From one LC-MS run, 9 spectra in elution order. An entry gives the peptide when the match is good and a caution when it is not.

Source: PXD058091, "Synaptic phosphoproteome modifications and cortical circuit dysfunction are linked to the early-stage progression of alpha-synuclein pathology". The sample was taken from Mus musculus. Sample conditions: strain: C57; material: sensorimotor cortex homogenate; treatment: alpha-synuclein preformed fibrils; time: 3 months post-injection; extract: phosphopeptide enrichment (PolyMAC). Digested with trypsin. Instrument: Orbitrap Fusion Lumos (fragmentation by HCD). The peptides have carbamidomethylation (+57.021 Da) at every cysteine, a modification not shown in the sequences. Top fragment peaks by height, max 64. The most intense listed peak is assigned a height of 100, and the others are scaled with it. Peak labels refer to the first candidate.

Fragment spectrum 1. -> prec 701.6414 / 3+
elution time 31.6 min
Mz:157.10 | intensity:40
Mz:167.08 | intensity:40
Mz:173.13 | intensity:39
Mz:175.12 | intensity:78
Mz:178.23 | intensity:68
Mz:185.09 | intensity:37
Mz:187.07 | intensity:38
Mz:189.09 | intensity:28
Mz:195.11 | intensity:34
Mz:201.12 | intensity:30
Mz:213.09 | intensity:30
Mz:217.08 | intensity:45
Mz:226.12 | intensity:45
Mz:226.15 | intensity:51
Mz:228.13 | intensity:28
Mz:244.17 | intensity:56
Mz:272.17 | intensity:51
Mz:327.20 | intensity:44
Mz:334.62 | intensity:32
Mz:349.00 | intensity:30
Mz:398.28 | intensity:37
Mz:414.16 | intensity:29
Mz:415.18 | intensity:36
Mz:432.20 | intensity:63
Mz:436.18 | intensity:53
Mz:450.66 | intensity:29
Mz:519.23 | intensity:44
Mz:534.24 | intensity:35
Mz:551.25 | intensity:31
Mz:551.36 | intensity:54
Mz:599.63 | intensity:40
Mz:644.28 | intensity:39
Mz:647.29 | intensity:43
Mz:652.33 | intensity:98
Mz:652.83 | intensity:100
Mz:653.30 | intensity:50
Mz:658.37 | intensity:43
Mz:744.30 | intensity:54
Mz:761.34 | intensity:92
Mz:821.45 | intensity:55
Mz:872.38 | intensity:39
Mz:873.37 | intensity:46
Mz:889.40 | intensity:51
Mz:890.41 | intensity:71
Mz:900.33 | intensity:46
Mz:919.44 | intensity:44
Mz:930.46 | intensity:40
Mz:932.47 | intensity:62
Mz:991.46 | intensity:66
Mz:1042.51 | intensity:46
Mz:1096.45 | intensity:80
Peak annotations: 175.12 (y1); 432.20 (y3); 519.23 (y4); 647.29 (y6); 761.34 (y7); 889.40 (y8); 900.33 (b7); 450.66 (b7^2+); 415.18 (y3-NH3); 744.30 (y7-NH3); 872.38 (y8-NH3); 1096.45 (b9-H2O); 890.41 (y8 M+1)
Rank 1: FRGS(ph)QEDLTVQNGASPCR picked at isotope +1 (good)
Modified residues: phosphorylation on S4
Bonds covered: 7 of 17
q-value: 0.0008
Source protein: Phosphatidylinositol polyphosphate 5-phosphatase type IV (Inpp5e, Q9JII1)
Organism: Mus musculus

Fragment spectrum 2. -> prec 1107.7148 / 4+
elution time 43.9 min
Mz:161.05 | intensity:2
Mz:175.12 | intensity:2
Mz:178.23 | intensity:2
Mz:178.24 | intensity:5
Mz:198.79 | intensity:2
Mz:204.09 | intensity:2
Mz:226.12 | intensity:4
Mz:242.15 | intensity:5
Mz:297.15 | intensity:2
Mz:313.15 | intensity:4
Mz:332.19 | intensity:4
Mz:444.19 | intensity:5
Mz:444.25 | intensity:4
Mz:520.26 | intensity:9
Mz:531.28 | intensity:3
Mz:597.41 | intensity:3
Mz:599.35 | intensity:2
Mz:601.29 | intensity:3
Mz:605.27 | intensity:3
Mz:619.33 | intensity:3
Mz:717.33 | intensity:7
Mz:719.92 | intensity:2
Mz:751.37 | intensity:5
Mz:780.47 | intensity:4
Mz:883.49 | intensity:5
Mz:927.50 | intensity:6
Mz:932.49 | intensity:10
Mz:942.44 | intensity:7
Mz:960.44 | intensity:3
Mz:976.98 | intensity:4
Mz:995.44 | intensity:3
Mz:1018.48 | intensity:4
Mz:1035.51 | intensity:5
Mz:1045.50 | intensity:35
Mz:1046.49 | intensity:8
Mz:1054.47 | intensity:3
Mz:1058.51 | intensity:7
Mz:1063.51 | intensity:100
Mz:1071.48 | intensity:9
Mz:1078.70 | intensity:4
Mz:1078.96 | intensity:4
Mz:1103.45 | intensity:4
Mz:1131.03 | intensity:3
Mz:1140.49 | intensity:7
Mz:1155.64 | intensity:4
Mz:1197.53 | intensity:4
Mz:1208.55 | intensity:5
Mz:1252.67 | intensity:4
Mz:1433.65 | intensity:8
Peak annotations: 175.12 (y1); 942.44 (y8); 1071.48 (y9); 1433.65 (y12); 717.33 (y12^2+); 1140.49 (y20^2+)
Rank 1: QDS(ph)QDNCKGWNEGALGGHLSESGVEEEPQHESGQHQTER picked at isotope +1 (speculative); or QDSQDNCKGWNEGALGGHLS(ph)ESGVEEEPQHESGQHQTER picked at isotope +1 (speculative); or QDSQDNCKGWNEGALGGHLSES(ph)GVEEEPQHESGQHQTER picked at isotope +1 (speculative)
The site of the modification is ambiguous.

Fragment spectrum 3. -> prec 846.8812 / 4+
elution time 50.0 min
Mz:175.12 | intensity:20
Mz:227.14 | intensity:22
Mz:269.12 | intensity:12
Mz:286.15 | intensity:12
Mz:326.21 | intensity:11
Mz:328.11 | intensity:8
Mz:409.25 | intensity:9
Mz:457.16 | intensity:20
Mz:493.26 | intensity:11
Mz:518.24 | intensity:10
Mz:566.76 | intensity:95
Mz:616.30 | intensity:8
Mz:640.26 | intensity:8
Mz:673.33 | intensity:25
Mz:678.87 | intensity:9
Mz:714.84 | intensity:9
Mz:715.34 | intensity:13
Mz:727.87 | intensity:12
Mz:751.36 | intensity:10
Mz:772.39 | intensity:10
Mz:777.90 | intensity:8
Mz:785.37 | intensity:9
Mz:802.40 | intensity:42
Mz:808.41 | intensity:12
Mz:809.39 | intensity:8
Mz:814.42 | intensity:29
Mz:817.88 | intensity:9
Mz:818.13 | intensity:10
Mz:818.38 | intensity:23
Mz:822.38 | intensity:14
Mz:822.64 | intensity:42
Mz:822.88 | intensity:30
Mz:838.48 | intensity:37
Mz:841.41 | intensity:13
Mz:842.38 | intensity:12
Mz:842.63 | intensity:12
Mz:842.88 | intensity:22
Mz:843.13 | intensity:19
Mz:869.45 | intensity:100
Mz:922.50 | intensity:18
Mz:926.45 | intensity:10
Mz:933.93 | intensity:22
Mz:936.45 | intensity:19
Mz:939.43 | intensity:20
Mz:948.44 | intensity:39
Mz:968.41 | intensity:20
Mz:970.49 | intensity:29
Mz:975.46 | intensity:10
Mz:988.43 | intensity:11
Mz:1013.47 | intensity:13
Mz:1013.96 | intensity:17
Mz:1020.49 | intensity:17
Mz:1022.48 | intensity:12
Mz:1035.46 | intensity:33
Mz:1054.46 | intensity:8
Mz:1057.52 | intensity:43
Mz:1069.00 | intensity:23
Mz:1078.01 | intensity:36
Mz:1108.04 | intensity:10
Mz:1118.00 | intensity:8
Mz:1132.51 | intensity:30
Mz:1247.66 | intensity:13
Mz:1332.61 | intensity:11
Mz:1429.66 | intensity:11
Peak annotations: 493.26 (y5); 1035.46 (y10); 518.24 (y10^2+); 1132.51 (y11); 566.76 (y11^2+); 286.15 (b2); 817.88 (b15^2+); 269.12 (b2-NH3); 968.41 (b10-H3PO4); 948.44 (b18-H3PO4^2+); 988.43 (b18-H2O^2+); 1013.96 (b19-H3PO4^2+); 1078.01 (b20-H3PO4^2+); 1118.00 (b20-H2O^2+); 822.38 (p-H3PO4^4+); 842.38 (p-H2O^4+); 842.63 (p-NH3^4+); 640.26 (int(PPDNTD)); 822.64 (p-H3PO4^4+ M+1); 822.88 (p-H3PO4^4+ M+2); 842.88 (p-NH3^4+ M+1); 843.13 (p-NH3^4+ M+2)
Rank 1: ERPGST(ph)GEGDLVSLREN(deam)DMKPPDNTDSASTK (tentative); or ERPGS(ph)TGEGDLVSLRENDMKPPDNTDSASTK picked at isotope +1 (speculative); or ERPGST(ph)GEGDLVSLRENDMKPPDNTDSASTK picked at isotope +1 (speculative)
Source protein: G protein-regulated inducer of neurite outgrowth 1 (Gprin1, Q3UNH4)
Organism: Mus musculus

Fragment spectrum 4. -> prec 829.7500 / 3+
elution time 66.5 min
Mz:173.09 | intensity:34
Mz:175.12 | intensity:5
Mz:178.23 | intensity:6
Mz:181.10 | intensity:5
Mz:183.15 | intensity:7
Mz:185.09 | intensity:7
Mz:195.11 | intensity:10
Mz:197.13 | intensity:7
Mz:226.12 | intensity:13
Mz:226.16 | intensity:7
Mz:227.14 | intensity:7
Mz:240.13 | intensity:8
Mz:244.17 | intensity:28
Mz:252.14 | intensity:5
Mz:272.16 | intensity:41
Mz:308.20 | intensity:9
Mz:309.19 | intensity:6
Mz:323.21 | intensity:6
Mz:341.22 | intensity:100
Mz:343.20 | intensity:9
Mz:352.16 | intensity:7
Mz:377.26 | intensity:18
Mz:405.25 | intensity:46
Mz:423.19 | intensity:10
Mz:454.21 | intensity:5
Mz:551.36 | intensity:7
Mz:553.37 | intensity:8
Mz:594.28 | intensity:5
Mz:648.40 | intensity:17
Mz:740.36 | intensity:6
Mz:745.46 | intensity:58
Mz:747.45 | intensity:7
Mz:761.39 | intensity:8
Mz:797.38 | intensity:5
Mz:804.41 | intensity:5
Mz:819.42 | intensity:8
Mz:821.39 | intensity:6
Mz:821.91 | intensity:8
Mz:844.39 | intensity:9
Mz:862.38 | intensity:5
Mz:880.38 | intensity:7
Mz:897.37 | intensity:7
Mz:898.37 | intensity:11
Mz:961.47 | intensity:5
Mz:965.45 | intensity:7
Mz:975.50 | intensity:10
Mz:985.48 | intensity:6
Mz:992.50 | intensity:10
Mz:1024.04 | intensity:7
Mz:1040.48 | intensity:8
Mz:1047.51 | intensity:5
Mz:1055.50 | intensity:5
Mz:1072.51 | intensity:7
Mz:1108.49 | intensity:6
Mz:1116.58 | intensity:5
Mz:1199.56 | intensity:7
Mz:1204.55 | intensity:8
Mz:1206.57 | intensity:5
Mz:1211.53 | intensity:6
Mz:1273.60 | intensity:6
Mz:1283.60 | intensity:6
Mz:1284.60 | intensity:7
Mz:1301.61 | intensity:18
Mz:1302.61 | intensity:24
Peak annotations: 244.17 (y2); 341.22 (y3); 551.36 (y5); 648.40 (y6); 745.46 (y7); 1055.50 (y9); 1199.56 (y11); 1072.51 (y21^2+); 173.09 (b2); 272.16 (b3); 343.20 (b4); 747.45 (b8); 226.16 (y2-H2O); 227.14 (y2-NH3); 323.21 (y3-H2O); 195.11 (int(PP)); 226.12 (int(PGA)); 308.20 (int(PPL)); 405.25 (int(PPPL)); 454.21 (int(PGANN))
Rank 1: TAVAPPPLPGANNSGSET(ph)PPPLPPK picked at isotope +1 (tentative); or TAVAPPPLPGANN(deam)SGSET(ph)PPPLPPK (speculative); or TAVAPPPLPGAN(deam)NSGSET(ph)PPPLPPK (speculative); or TAVAPPPLPGANNSGS(ph)ETPPPLPPK picked at isotope +1 (speculative)
Source protein: WAS/WASL-interacting protein family member 3 (Wipf3, P0C7L0)
Organism: Mus musculus

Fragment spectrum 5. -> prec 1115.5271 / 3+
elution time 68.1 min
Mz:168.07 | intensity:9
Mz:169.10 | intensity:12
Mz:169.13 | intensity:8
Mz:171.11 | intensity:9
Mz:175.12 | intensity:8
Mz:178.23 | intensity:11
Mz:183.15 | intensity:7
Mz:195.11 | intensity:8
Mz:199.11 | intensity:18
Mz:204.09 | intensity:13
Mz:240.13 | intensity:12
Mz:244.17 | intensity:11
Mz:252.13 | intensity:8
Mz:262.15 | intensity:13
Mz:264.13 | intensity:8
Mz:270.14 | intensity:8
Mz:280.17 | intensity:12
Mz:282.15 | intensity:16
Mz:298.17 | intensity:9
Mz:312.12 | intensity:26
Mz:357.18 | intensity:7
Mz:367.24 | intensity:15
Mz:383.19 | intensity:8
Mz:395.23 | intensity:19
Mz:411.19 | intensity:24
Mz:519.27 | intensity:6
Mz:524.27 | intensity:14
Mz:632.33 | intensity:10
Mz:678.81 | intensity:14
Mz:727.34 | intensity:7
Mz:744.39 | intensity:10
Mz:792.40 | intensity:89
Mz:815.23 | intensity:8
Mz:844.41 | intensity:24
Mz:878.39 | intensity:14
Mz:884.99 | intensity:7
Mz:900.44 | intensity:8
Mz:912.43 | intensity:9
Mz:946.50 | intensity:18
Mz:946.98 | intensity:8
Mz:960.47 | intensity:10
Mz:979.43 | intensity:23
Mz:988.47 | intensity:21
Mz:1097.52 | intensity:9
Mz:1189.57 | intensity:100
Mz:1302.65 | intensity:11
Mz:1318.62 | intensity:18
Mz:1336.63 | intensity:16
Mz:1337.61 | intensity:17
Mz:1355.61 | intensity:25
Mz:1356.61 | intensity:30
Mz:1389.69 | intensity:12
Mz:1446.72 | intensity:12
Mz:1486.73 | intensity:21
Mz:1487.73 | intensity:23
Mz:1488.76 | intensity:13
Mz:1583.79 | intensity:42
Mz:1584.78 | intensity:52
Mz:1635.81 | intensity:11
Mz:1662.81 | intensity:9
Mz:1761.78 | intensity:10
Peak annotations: 175.12 (y1); 262.15 (y2); 411.19 (y7^2+); 878.39 (y8); 979.43 (y9); 1189.57 (y11); 1302.65 (y12); 1389.69 (y13); 1486.73 (y14); 1583.79 (y15); 792.40 (y15^2+); 199.11 (b2); 270.14 (b3); 357.18 (b4); 988.47 (b10); 252.13 (b3-H2O); 1355.61 (b14-H3PO4); 1662.81 (b17-H3PO4); 171.11 (a2); 960.47 (a10); 169.10 (int(PA)); 195.11 (int(PP)); 264.13 (int(PPS-H2O)); 280.17 (int(PSL-H2O)); 282.15 (int(PPS)); 298.17 (int(PSL)); 395.23 (int(LPPS)); 1356.61 (b14-H3PO4 M+1); 1487.73 (y14 M+1); 1584.78 (y15 M+1)
Rank 1: TPASSSETARPSNS(ph)PPLPPSLPLTGTAEEESR picked at isotope +1 (fair); or TPASSSETARPS(ph)NSPPLPPSLPLTGTAEEESR picked at isotope +1 (speculative)
The site of the modification is ambiguous.
Source protein: Echinoderm microtubule-associated protein-like 4 (Eml4, Q3UMY5)
Organism: Mus musculus

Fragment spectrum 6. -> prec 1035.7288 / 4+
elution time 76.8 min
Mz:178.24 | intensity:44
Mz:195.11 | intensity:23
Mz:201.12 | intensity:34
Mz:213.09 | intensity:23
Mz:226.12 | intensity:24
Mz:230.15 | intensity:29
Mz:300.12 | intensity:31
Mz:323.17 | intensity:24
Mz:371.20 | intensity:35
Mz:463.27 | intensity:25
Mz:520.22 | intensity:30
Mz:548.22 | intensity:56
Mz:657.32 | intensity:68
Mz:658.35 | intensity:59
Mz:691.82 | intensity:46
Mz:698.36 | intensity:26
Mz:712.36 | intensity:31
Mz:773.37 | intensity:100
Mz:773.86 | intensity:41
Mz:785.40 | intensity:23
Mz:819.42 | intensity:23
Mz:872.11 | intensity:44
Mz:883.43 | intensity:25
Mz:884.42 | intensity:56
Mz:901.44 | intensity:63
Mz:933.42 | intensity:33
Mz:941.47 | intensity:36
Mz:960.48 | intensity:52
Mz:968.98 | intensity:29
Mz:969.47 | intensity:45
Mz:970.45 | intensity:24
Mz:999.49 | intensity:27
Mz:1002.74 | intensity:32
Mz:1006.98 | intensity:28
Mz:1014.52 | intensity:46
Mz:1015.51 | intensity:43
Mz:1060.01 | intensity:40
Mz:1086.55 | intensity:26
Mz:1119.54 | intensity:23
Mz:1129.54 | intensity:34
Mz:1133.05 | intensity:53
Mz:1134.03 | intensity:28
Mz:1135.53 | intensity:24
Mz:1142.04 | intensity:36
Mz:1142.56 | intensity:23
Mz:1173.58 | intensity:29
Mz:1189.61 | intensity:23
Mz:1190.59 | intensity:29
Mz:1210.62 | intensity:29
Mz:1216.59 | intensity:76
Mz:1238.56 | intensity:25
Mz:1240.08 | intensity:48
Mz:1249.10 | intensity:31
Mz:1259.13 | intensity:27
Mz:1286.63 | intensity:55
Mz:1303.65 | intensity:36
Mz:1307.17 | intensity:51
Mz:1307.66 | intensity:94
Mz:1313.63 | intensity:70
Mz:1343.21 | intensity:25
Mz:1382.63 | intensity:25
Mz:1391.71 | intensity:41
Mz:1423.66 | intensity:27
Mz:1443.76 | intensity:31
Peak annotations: 371.20 (y3); 658.35 (y6); 773.37 (y7); 901.44 (y8); 1014.52 (y9); 1129.54 (y10); 1216.59 (y11); 1313.63 (y12); 657.32 (y12^2+); 1190.59 (b12); 1303.65 (b13); 883.43 (y8-H2O); 884.42 (y8-NH3); 1382.63 (y13-H3PO4); 691.82 (y13-H3PO4^2+); 548.22 (b5-NH3); 1173.58 (b12-NH3); 1286.63 (b13-NH3); 712.36 (b14-NH3^2+); 819.42 (b16-NH3^2+); 968.98 (b19-H2O^2+); 969.47 (b19-NH3^2+); 1133.05 (b22-NH3^2+); 1240.08 (b24-NH3^2+); 201.12 (int(SL)); 213.09 (int(PD)); 300.12 (int(SPD))
Rank 1: QSPDHPTLGASVLHITENGPTEVDYS(ph)PSDIQDSSLSHK picked at isotope +1 (speculative); or QSPDHPTLGASVLHIT(ph)ENGPTEVDYSPSDIQDSSLSHK picked at isotope +1 (speculative); or QS(ph)PDHPTLGASVLHITENGPTEVDYSPSDIQDSSLSHK picked at isotope +1 (speculative); or QSPDHPTLGASVLHITEN(deam)GPT(ph)EVDYSPSDIQDSSLSHK (speculative)

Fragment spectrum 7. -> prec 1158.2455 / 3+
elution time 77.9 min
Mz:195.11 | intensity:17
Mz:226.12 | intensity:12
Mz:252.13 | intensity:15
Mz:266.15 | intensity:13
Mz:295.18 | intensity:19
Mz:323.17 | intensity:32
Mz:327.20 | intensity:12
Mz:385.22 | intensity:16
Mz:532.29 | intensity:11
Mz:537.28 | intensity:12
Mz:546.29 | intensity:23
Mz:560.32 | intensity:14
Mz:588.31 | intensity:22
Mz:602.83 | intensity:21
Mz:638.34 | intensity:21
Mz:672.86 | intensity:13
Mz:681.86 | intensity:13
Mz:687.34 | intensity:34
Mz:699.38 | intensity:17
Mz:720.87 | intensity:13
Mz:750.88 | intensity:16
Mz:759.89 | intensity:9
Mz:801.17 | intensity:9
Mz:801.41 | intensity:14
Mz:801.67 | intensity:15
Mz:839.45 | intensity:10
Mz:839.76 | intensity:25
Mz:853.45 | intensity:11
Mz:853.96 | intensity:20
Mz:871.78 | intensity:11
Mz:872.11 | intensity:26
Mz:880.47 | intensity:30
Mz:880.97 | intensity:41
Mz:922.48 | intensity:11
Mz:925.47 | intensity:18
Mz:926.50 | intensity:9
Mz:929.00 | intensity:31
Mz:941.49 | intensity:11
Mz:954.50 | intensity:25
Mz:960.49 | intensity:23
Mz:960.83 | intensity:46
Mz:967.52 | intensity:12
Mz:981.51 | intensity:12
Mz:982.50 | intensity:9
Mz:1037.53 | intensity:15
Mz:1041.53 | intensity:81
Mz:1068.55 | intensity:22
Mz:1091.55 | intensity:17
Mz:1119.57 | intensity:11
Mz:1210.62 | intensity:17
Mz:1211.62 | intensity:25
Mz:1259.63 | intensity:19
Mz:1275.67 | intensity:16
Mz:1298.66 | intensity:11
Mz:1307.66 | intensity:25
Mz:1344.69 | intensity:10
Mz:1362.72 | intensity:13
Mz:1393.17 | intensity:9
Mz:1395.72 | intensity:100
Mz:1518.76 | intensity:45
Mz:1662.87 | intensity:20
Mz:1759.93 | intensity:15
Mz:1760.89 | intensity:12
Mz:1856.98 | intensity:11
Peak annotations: 252.13 (y5^2+); 687.34 (y7); 1041.53 (y11); 1298.66 (y14); 1395.72 (y15); 1662.87 (y18); 1759.93 (y19); 880.47 (y19^2+); 1856.98 (y20); 929.00 (y20^2+); 385.22 (b3); 537.28 (b10-H3PO4^2+); 1344.69 (b13-H3PO4); 672.86 (b13-H3PO4^2+); 1518.76 (b15-H3PO4); 759.89 (b15-H3PO4^2+); 880.97 (y19^2+ M+1)
Rank 1: RLN(deam)NLS(ph)PASHLASSSPPPGLPSGLPSGLPSGSPSR (good); or RLNN(deam)LS(ph)PASHLASSSPPPGLPSGLPSGLPSGSPSR (speculative)
Modified residues: deamidation on N3 and phosphorylation on S6
Bonds covered: 9 of 34
Source protein: SRC kinase signaling inhibitor 1 (Srcin1, Q9QWI6)
Organism: Mus musculus

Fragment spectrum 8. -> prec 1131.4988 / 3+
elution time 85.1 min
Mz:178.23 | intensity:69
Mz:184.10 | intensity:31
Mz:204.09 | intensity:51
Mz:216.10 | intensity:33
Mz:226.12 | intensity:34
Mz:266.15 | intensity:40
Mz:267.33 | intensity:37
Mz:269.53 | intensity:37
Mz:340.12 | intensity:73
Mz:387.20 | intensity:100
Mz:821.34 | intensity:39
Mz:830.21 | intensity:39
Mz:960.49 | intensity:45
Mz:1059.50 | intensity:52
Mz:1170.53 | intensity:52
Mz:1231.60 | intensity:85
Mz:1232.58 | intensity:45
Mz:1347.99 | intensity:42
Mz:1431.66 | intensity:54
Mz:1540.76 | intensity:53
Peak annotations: no ion series assigned
Rank 1: not identified

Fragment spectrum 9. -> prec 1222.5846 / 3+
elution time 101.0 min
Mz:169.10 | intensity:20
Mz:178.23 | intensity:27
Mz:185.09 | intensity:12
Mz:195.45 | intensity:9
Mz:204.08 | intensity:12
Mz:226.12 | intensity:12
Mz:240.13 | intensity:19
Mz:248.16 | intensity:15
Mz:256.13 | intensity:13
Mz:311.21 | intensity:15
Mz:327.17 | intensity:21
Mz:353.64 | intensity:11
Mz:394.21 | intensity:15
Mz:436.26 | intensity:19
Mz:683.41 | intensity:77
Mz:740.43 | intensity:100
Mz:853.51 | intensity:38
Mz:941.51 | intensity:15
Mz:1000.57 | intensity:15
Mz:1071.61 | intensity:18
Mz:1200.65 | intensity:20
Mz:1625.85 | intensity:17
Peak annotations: 248.16 (y2); 683.41 (y7); 740.43 (y8); 853.51 (y9); 1000.57 (y10); 1071.61 (y11); 1200.65 (y12); 169.10 (int(PA)); 185.09 (int(SP)); 240.13 (int(PAA)); 436.26 (int(PPAAV))
Rank 1: ASLNPFDEDDLSSPTEGAIS(ph)PAAVEAFLGPPAAVTK picked at isotope +1 (speculative); or ASLNPFDEDDLSS(ph)PTEGAISPAAVEAFLGPPAAVTK picked at isotope +1 (speculative)
The site of the modification is ambiguous.